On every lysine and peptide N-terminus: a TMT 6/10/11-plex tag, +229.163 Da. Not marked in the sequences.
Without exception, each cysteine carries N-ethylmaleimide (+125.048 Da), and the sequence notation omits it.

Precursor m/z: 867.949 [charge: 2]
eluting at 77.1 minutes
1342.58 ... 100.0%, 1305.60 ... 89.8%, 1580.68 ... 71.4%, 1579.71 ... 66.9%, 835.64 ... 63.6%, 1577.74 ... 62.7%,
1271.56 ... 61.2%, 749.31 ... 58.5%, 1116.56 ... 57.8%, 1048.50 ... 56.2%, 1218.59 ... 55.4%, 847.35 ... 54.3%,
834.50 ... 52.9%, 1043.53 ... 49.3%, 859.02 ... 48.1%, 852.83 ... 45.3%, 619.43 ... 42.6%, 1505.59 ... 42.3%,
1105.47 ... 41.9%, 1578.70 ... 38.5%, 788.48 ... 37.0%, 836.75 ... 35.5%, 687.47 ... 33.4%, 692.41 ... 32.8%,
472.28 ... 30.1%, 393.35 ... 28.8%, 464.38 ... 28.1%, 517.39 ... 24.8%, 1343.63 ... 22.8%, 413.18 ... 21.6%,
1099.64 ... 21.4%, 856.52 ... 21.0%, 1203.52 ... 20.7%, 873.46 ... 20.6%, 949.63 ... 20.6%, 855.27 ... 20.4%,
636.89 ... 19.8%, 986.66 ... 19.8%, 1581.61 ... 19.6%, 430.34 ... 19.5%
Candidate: YACGLWGLSPASR - 0.99
Modified residues: only the fixed ones; Explained intensity: 49%; Cleavages seen: 9 of 12; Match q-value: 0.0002; From protein: Splicing factor 1 (Sf1, D3YZC9); Protein positions: 455-467; Order taken from the database: P10-R13
Ion assignments: 430.34 is y4; 517.39 is y5 +S; 687.47 is y7 +GL; 873.46 is y8 +W; 986.66 is y9 +L; 1043.53 is y10 +G; 1271.56 is y11 +C; 1342.58 is y12 +A; 393.35 is b1 +Y; 464.38 is b2 +A; 692.41 is b3 +C; 749.31 is b4 +G; 1048.50 is b6 +LW; 1105.47 is b7 +G; 1218.59 is b8 +L; 1305.60 is b9 +S; 413.18 is y4-NH3; 859.02 is prec-H2O 2+; 1343.63 is y12 isotope

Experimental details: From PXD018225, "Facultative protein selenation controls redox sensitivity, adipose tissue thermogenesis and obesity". The biological source of the sample is Mus musculus. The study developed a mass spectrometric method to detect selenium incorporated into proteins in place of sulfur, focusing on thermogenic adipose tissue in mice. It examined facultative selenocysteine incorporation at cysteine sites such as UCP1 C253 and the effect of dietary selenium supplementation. Proteins were cut into peptides with trypsin. The peptide ions were fragmented by CID; the mass spectrometer was LTQ Orbitrap Velos. Expect fragment mass errors of up to 0.5 m/z.